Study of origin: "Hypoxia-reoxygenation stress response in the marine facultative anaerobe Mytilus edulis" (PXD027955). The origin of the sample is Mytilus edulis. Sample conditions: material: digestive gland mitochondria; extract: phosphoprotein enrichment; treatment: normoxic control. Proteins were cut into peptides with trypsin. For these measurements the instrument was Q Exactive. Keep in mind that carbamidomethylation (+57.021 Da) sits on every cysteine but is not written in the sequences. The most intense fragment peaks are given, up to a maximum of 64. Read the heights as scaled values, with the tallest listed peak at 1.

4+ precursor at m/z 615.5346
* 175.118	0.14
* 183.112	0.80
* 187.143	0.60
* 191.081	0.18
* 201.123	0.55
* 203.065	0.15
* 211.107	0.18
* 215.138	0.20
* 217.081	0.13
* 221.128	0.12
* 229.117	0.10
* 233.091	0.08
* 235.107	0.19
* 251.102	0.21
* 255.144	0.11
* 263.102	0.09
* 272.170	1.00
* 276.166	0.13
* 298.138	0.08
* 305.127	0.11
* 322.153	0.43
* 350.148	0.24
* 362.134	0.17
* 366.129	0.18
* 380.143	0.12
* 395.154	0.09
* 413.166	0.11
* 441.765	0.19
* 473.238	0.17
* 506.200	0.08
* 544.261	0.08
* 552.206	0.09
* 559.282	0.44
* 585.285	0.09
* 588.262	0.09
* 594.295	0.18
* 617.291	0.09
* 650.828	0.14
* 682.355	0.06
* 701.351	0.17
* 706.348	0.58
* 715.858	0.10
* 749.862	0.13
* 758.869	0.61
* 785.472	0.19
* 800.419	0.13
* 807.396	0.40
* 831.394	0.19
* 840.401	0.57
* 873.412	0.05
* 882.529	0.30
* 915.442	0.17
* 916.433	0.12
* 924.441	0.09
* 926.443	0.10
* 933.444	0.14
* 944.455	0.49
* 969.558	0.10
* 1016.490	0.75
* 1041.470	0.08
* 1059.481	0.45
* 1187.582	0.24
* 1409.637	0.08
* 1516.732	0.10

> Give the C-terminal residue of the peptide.
Arginine [R].

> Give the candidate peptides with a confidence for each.
EVSDYWYSEIKDHTFGTEPR
Assignment confidence: 99%
Alternatives: none close

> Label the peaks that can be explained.
175.118 → y1
272.170 → y2
559.282 → y5
706.348 → y6
807.396 → y7
944.455 → y8
1059.481 → y9
1187.582 → y10
594.295 → y10^2+
650.828 → y11^2+
1516.732 → y13
758.869 → y13^2+
840.401 → y14^2+
933.444 → y15^2+
229.117 → b2
255.144 → y2-17
926.443 → y8-18
1041.470 → y9-18
585.285 → y10-18^2+
749.862 → y13-18^2+
831.394 → y14-18^2+
924.441 → y15-18^2+
211.107 → b2-18
298.138 → b3-18
413.166 → b4-18
201.123 → a2
203.065 → int SD
217.081 → int SE
233.091 → int YS-18
251.102 → int YS
322.153 → int YW-28
350.148 → int YW
362.134 → int YSE-18
366.129 → int SDY
380.143 → int YSE
552.206 → int SDYW